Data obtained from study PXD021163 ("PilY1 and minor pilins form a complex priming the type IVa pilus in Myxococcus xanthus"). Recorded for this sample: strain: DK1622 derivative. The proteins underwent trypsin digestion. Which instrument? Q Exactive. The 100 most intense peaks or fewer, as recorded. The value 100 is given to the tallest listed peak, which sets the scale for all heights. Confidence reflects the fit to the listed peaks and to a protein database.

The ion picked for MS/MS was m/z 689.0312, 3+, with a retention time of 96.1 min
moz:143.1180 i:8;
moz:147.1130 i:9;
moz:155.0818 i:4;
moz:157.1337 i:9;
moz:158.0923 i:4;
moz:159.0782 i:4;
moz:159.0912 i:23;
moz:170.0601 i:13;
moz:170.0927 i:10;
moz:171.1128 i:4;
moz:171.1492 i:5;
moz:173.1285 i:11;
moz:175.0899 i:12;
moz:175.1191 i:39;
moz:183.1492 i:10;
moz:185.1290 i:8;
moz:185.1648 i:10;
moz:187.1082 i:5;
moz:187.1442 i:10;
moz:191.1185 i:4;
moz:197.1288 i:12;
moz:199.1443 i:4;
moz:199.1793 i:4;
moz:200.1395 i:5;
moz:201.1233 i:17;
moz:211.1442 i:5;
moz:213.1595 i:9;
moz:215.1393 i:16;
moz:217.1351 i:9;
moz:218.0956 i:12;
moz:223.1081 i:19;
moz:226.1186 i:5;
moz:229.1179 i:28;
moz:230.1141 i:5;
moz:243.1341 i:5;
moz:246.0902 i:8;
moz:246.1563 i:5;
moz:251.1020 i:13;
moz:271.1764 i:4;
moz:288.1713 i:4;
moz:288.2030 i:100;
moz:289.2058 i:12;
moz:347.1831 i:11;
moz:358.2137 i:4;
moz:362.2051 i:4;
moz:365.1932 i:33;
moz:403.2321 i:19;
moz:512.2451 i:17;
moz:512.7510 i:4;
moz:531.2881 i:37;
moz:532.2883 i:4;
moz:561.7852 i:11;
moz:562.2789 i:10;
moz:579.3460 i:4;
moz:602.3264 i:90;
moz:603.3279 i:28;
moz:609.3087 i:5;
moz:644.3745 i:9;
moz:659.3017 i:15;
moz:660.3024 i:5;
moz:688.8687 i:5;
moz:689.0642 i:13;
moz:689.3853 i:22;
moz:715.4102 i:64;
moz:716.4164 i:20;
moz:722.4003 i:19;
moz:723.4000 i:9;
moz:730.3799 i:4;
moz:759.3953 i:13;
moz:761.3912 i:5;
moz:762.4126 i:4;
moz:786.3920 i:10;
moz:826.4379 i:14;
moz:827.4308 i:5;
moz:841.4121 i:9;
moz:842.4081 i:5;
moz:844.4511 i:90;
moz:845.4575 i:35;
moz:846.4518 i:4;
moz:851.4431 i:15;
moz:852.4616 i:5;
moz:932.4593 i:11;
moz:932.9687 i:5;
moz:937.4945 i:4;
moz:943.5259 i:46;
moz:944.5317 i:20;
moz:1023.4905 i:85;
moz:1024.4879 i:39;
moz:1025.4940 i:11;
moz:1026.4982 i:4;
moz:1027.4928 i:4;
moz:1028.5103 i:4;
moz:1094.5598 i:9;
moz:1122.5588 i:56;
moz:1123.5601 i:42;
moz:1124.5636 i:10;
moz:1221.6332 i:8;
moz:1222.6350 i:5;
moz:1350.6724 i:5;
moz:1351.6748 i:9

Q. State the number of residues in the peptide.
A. Its length is 18 residues.

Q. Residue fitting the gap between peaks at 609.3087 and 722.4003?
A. The match is leucine or isoleucine (L/I): gap 113.0916, residue mass 113.0841.

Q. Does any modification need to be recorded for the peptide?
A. None.

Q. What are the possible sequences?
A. NLHPFLEGDVVELAQDLR
Confidence: very strong

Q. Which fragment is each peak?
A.
175.1191,y1
288.2030,y2
403.2321,y3
531.2881,y4
602.3264,y5
715.4102,y6
358.2137,y6^2
844.4511,y7
943.5259,y8
365.1932,b3
609.3087,b5
722.4003,b6
851.4431,b7
1023.4905,b9
512.2451,b9^2
1122.5588,b10
561.7852,b10^2
1221.6332,b11
1350.6724,b12
158.0923,y1-NH3
271.1764,y2-NH3
826.4379,y7-H2O
827.4308,y7-NH3
347.1831,b3-H2O
759.3953,b14-NH3^2
200.1395,a2
1094.5598,a10
157.1337,internal-LA-CO
171.1492,internal-VV-CO
185.1290,internal-LA
199.1443,internal-VV
201.1233,internal-VE-CO
215.1393,internal-LE-CO
229.1179,internal-VE
243.1341,internal-LE
659.3017,internal-PFLEGD
289.2058,y2 iso1
512.7510,b9^2 iso1
532.2883,y4 iso1
603.3279,y5 iso1
660.3024,internal-PFLEGD iso1
716.4164,y6 iso1
723.4000,b6 iso1
845.4575,y7 iso1
944.5317,y8 iso1
1024.4879,b9 iso1
1025.4940,b9 iso2
1026.4982,b9 iso3
1123.5601,b10 iso1
1124.5636,b10 iso2
1222.6350,b11 iso1